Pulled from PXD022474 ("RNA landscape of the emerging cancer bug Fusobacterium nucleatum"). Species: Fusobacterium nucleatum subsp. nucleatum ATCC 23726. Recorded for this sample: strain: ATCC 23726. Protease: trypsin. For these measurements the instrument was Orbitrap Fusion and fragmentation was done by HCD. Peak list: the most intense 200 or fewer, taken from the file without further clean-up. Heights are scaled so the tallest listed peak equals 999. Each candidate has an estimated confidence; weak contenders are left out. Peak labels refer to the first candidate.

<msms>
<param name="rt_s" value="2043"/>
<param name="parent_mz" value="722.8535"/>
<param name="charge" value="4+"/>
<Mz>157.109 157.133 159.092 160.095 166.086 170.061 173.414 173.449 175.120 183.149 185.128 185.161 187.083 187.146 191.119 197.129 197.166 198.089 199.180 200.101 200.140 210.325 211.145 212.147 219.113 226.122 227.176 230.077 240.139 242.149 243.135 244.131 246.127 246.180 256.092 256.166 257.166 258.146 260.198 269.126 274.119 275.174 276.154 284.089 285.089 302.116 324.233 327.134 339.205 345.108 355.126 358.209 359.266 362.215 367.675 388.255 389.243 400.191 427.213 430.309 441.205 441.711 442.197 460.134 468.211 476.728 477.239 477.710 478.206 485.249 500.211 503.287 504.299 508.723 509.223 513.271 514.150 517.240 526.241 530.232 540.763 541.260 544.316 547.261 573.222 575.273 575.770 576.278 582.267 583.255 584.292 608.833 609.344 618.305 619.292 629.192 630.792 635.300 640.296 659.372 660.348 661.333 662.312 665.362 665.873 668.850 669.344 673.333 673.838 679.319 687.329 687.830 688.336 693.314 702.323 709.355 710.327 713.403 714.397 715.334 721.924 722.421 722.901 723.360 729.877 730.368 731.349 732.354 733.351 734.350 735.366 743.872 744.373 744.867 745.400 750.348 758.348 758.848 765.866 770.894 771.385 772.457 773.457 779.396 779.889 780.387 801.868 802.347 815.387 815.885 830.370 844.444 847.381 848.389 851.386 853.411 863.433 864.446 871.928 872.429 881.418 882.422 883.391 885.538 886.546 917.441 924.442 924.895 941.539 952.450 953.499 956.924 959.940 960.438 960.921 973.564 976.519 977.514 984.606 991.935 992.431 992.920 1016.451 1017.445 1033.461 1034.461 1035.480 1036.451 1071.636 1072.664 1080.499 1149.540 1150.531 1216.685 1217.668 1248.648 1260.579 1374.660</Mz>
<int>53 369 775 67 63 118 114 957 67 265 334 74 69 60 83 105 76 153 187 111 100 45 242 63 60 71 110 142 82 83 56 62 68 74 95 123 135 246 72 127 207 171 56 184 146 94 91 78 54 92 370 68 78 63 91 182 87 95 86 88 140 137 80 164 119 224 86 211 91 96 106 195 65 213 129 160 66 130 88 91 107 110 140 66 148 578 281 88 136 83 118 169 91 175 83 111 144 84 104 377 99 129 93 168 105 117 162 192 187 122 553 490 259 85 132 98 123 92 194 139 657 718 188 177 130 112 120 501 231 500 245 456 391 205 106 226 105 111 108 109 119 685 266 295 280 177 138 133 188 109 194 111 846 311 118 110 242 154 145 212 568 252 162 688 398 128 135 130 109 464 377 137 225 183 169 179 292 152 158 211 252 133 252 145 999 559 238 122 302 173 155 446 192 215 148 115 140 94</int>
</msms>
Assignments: 275.174: y2, 388.255: y3, 503.287: y4, 618.305: y5, 732.354: y6, 847.381: y7, 1033.461: y8, 517.240: y8^2+, 863.433: y16^2+, 530.232: b4, 1016.451: b8, 508.723: b8^2+, 582.267: b9^2+, 1260.579: b10, 630.792: b10^2+, 687.329: b11^2+, 743.872: b12^2+, 779.396: b13^2+, 871.928: b16^2+, 258.146: y2-NH3, 715.334: y6-NH3, 830.370: y7-NH3, 693.314: y13-NH3^2+, 640.296: b5-H2O, 883.391: b7-H2O, 500.211: b8-NH3^2+, 735.366: b12-NH3^2+, 256.166: int IAA, 345.108: int DND, 460.134: int DNDD, 159.092: immonium W, 160.095: immonium W isotope, 509.223: b8^2+ isotope, 687.830: b11^2+ isotope, 688.336: b11^2+ 2nd isotope, 744.373: b12^2+ isotope, 848.389: y7 isotope, 872.429: b16^2+ isotope, 1017.445: b8 isotope, 1034.461: y8 isotope
Likeliest peptide: EERDKWGDFPIIAAGGIWDNDDIQK
Match confidence: very strong
Calculated mass: 2887.3777 Da; Source protein: Oxidoreductase, 2-nitropropane dioxygenase family protein (HMPREF0397_0307, D5RAS2); Taxon: Fusobacterium nucleatum